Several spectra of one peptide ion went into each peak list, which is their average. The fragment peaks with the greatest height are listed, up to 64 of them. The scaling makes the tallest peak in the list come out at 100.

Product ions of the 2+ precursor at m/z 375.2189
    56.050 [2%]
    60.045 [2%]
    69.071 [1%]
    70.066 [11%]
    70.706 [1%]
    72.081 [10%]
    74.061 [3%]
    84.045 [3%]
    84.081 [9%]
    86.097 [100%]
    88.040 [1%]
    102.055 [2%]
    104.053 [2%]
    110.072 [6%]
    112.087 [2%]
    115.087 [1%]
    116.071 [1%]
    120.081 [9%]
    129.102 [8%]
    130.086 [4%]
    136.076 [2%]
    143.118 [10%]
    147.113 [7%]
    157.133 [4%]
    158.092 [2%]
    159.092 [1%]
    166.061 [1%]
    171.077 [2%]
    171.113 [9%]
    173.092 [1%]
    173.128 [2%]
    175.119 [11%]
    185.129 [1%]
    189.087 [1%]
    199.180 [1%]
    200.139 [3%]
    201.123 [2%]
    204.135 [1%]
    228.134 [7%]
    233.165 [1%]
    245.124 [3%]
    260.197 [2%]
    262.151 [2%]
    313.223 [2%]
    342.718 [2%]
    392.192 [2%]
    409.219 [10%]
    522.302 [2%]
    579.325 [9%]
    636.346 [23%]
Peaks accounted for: 175.119 [y1] | 262.151 [y2] | 409.219 [y3] | 522.302 [y4] | 579.325 [y5] | 636.346 [y6] | 171.113 [b2] | 228.134 [b3] | 158.092 [y1-NH3] | 245.124 [y2-NH3] | 392.192 [y3-NH3] | 143.118 [a2] | 200.139 [a3] | 60.045 [Imm-S] | 86.097 [Imm-L/I] | 112.087 [Imm-R-NH3] | 120.081 [Imm-F]
Top hit: LGGIFSR, very strong
Formula: C34H56N10O9
Calculated monoisotopic mass: 748.4232 Da
Source protein: Regulatory ATPase RavA (ravA, P31473)
Position in protein: 341-347
Species: Escherichia coli

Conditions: Organism(s): Escherichia coli. Ions fragmented via HCD.